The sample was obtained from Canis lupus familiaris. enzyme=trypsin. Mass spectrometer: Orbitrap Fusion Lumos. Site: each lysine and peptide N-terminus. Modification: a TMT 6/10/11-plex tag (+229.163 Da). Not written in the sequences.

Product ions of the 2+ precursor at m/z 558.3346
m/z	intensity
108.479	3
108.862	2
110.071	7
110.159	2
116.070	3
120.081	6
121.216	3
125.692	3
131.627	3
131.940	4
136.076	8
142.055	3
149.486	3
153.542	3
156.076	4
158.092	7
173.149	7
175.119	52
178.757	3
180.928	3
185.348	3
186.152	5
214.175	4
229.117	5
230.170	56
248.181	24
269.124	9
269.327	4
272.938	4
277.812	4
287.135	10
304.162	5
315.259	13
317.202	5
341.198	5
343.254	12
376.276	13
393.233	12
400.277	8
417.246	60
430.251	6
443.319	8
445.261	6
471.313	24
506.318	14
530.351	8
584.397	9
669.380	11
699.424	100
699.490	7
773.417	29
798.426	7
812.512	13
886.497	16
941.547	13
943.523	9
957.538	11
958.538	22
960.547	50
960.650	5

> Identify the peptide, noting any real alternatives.
LGAIDIER, almost certain, 99%

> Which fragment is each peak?
m/z 699.424: b5
m/z 417.246: y3
m/z 230.170: whole tag
m/z 175.119: y1
m/z 773.417: y7
m/z 471.313: b3
m/z 812.512: b6
m/z 941.547: b7
m/z 315.259: a1
m/z 343.254: b1
m/z 287.135: y2-NH3
m/z 584.397: b4
m/z 443.319: a3
m/z 400.277: b2
m/z 158.092: y1-NH3
m/z 229.117: internal-ID
m/z 304.162: y2

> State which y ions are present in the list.
y1, y2, y3 and y7.

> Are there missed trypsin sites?
Zero missed sites.

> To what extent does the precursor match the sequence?
Calculation gives m/z 558.3347, hence an error of -0.2 ppm.

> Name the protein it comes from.
Copper-transporting ATPase 1 (ATP7A, A0A8C0Z058), residues 247 to 254 (other genes whose proteins hold it: 1).